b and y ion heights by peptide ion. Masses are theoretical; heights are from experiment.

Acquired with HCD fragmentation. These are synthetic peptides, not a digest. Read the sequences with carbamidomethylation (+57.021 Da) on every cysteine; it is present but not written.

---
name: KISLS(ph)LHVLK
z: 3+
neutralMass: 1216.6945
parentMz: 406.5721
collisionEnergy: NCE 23
peaks:
  147.113: 55  # y1
  242.186: 6  # b2
  248.666: 22  # y4^2
  260.197: 13  # y2
  305.208: 21  # y5^2
  359.265: 28  # y3
  430.225: 19  # b7^2
  479.760: 19  # b8^2
  488.765: 40  # y8^2
  496.324: 100  # y4
  536.302: 5  # b9^2
  545.307: 37  # y9^2
  776.407: 9  # y6
  889.491: 3  # y7
  976.523: 4  # y8

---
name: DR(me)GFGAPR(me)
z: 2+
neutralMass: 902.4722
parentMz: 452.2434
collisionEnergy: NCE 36
peaks:
  189.135: 30  # y1
  286.151: 5  # b2
  286.187: 10  # y2
  357.224: 5  # y3
  394.730: 98  # y7^2
  414.246: 32  # y4
  547.262: 11  # b5
  561.314: 19  # y5
  618.336: 100  # y6

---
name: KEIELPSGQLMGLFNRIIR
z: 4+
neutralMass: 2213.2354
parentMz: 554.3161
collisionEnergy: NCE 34
peaks:
  175.119: 22  # y1
  258.145: 6  # b2
  288.203: 3  # y2
  371.229: 11  # b3
  401.287: 2  # y3
  409.753: 4  # y6^2
  454.268: 2  # y11^3
  466.295: 3  # y7^2
  494.806: 57  # y8^2
  500.271: 16  # b4
  534.636: 15  # y14^3
  560.326: 100  # y9^2
  613.356: 48  # b5
  615.345: 3  # y16^3
  616.868: 72  # y10^2
  680.898: 15  # y11^2
  709.408: 36  # y12^2
  710.408: 9  # b6
  752.924: 41  # y13^2
  797.440: 6  # b7
  801.451: 18  # y14^2
  854.462: 4  # b8
  982.520: 9  # b9

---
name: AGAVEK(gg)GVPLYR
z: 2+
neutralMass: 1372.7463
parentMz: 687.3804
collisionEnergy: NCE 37
peaks:
  129.066: 11  # b2
  175.119: 21  # y1
  200.103: 36  # b3
  299.171: 7  # b4
  338.182: 7  # y2
  428.214: 4  # b5
  473.777: 2  # y7^2
  548.319: 100  # y4
  647.388: 11  # y5
  704.409: 85  # y6
  946.547: 43  # y7
  1075.589: 48  # y8
  1174.658: 6  # y9

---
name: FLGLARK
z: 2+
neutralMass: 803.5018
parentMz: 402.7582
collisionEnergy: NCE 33
peaks:
  147.113: 2  # y1
  244.171: 1  # y4^2
  261.160: 5  # b2
  272.682: 3  # y5^2
  303.214: 1  # y2
  318.181: 3  # b3
  329.224: 5  # y6^2
  374.251: 7  # y3
  487.335: 5  # y4
  544.357: 100  # y5
  657.441: 22  # y6

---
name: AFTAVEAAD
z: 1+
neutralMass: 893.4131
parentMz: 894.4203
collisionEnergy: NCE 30
peaks:
  205.082: 20  # y2
  219.113: 25  # b2
  276.119: 15  # y3
  320.160: 80  # b3
  391.198: 100  # b4
  490.266: 44  # b5
  619.309: 32  # b6
  690.346: 37  # b7
  761.383: 15  # b8

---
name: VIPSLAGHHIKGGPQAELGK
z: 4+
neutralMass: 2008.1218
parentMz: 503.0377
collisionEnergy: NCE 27
peaks:
  147.113: 3  # y1
  204.134: 2  # y2
  213.160: 10  # b2
  317.218: 3  # y3
  412.235: 2  # y12^3
  446.261: 10  # y4
  492.777: 2  # y10^2
  538.302: 6  # y16^3
  549.319: 1  # y11^2
  567.313: 9  # y17^3
  599.664: 100  # y18^3
  617.849: 2  # y12^2
  637.358: 2  # y19^3
  686.378: 2  # y13^2
  714.889: 4  # y14^2
  750.408: 6  # y15^2
  806.950: 7  # y16^2
  850.466: 9  # y17^2
  856.452: 3  # y9
  984.547: 1  # y10

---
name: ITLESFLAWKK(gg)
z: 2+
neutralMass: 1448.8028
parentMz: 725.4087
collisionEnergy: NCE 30
peaks:
  215.139: 65  # b2
  261.156: 40  # y1
  328.223: 6  # b3
  389.251: 80  # y2
  457.266: 20  # b4
  497.279: 6  # y7^2
  544.298: 9  # b5
  575.330: 64  # y3
  618.343: 15  # y9^2
  646.367: 100  # y4
  668.867: 18  # y10^2
  691.366: 12  # b6
  759.451: 64  # y5
  875.487: 5  # b8
  906.520: 54  # y6
  993.552: 100  # y7
  1122.594: 65  # y8
  1235.678: 46  # y9
  1336.726: 13  # y10

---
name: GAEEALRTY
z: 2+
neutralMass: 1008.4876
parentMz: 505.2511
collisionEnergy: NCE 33
peaks:
  129.066: 39  # b2
  182.081: 18  # y1
  258.108: 15  # b3
  283.129: 13  # y2
  312.179: 4  # y5^2
  387.151: 4  # b4
  439.230: 49  # y3
  458.188: 4  # b5
  552.314: 56  # y4
  623.351: 100  # y5
  727.373: 10  # b7
  752.394: 79  # y6
  828.421: 3  # b8
  881.436: 35  # y7

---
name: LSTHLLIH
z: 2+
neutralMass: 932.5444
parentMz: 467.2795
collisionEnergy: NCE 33
peaks:
  156.077: 100  # y1
  201.123: 3  # b2
  269.161: 7  # y2
  316.698: 15  # y5^2
  367.221: 6  # y6^2
  382.245: 9  # y3
  410.737: 9  # y7^2
  439.230: 9  # b4
  495.329: 6  # y4
  552.314: 11  # b5
  632.388: 7  # y5
  665.398: 9  # b6
  733.436: 4  # y6
  820.468: 4  # y7